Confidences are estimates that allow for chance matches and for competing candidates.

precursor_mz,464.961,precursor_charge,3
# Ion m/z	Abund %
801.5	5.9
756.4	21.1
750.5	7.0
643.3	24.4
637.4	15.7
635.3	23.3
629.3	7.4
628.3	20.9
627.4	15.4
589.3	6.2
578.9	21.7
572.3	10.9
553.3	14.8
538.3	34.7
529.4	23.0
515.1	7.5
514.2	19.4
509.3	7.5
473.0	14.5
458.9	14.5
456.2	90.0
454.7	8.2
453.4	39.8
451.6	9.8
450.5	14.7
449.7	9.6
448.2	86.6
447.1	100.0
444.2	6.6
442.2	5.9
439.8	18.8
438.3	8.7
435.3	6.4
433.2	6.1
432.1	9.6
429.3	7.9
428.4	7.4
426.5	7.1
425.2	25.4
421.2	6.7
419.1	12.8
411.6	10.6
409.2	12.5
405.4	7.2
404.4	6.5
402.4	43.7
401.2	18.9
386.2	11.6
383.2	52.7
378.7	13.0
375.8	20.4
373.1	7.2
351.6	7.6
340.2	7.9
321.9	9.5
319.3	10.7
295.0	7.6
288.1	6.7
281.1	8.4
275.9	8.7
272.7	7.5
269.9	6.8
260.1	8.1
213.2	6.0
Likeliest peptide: (tmt)-GWVALVLHLR
Posterior probability: 0.99
Alternative assignments: -
Chemical formula: C64[13C]4H110N17[15N]O13
Cleavages seen: 6 of 9
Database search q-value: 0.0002
Species: Homo sapiens
Order not shown by the fragments: G1-V3, L9-R10
Assigned peaks: 288.1 is y2 | 319.3 is y5^2+ | 375.8 is y6^2+ | 378.7 is b5^2+ | 411.6 is y7^2+ | 425.2 is y3 | 428.4 is b6^2+ | 458.9 is prec-H2O^3+ | 538.3 is y4 | 553.3 is b8^2+ | 572.3 is b3 | 637.4 is y5 | 643.3 is b4 | 750.5 is y6 | 756.4 is b5

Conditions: Organism of origin: Homo sapiens. Protease: trypsin. Data were collected with CID fragmentation on Orbitrap Fusion. Low-resolution MS/MS; allow 0.5 m/z on fragment masses.